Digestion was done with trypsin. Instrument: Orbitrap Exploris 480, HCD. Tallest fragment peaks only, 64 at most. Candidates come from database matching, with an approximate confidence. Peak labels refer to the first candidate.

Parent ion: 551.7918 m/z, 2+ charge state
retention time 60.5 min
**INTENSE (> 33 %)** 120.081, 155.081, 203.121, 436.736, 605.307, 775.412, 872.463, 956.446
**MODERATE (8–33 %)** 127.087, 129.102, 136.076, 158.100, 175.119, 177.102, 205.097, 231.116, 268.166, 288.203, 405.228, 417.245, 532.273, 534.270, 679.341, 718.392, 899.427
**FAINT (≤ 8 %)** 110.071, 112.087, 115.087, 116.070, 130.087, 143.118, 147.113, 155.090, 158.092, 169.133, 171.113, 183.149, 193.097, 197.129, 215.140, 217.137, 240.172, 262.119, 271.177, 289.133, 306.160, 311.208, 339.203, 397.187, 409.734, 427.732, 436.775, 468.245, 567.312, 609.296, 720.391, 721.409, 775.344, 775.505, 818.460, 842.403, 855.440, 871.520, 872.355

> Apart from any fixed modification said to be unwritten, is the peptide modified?
No.

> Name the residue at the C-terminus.
Arginine, i.e. R.

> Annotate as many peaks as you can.
112.087 = Imm-R-17; 127.087 = internal PG-28; 143.118 = internal GI-28; 155.081 = internal PG; 158.092 = y(1)-17; 169.133 = internal VP-28; 171.113 = internal GI; 175.119 = y(1); 197.129 = internal VP; 203.121 = a(2); 231.116 = b(2); 268.166 = internal PGI; 289.133 = y(2)-17; 306.160 = y(2); 339.203 = internal PGIA; 405.228 = y(3); 427.732 = y(8)-18^2+; 436.736 = y(8)^2+; 468.245 = internal PGIAE; 534.270 = y(4); 567.312 = internal PGIAEV; 605.307 = y(5); 718.392 = y(6); 775.412 = y(7); 855.440 = y(8)-17; 872.463 = y(8)

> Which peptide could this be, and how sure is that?
- MVPGIAEVMR, 99%
Likely also present: FGGYFDELR [z=2] - 205.097 = b(2); 262.119 = b(3); 288.203 = y(2); 417.245 = y(3); 532.273 = y(4); 679.341 = y(5); 842.403 = y(6); 899.427 = y(7); 956.446 = y(8)